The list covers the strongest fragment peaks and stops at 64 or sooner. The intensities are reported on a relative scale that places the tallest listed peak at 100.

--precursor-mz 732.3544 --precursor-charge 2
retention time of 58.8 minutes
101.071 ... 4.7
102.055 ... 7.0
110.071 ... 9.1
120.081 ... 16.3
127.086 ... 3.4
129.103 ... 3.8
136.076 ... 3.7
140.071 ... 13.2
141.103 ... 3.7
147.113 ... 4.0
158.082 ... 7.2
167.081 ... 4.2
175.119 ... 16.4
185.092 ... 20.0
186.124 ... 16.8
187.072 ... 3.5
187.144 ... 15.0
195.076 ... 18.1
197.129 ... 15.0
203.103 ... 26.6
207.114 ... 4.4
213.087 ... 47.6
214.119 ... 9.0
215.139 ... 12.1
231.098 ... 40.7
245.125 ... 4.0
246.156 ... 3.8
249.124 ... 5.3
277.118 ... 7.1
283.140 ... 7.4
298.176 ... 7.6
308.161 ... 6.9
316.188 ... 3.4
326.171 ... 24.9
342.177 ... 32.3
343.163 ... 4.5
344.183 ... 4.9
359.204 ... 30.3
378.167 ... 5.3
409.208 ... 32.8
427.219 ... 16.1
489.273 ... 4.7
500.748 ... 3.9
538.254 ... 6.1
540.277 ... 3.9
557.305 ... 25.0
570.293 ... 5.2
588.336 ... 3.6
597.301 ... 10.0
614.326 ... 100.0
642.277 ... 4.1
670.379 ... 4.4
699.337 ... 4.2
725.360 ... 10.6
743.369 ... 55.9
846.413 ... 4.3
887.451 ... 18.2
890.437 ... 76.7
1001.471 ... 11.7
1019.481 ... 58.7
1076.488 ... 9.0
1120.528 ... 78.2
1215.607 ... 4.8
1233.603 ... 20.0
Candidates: {"ETLTEFEGPTPSR": 0.99}
Modified residues: none
Molecular formula: C63H98N16O24
Calculated mass: 1462.6940 Da
Mass error: +0.2 ppm
Matched intensity: 78%
Bond coverage: 9 of 12
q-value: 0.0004
From protein: Cobalt-precorrin 5A hydrolase (cbiG, A0A8T5CAB2)
Order taken from the database: E1-T2, P9-T10, P11-S12
Ions assigned:
614.326,y6
1120.528,y10
890.437,y8
1019.481,y9
743.369,y7
213.087,b2-H2O
231.098,b2
342.177,y3-NH3
359.204,y3
203.103,a2
557.305,y5
326.171,b3-H2O
1233.603,y11
185.092,internal PS
175.119,y1
120.081,Imm-F
427.219,b4-H2O
197.129,internal TL-H2O
187.144,internal TL-CO
215.139,internal TL
1001.471,y9-H2O
725.360,y7-H2O
597.301,y6-NH3
277.118,internal EF
102.055,a1
249.124,internal EF-CO
378.167,internal TEF
344.183,b3
1215.607,y11-H2O
167.081,internal PS-H2O
245.125,y2-NH3
540.277,y5-NH3
187.072,internal EG
316.188,a3

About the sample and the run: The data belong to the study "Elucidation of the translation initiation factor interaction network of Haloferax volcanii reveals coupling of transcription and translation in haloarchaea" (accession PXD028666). Organism(s): Haloferax volcanii. Conditions of this sample: material: cytoplasmic extract, nickel affinity eluate; extract: His6-tag co-affinity isolation, tryptic digest. Protein digestion was performed with trypsin. Measured on LTQ Orbitrap Velos (HCD).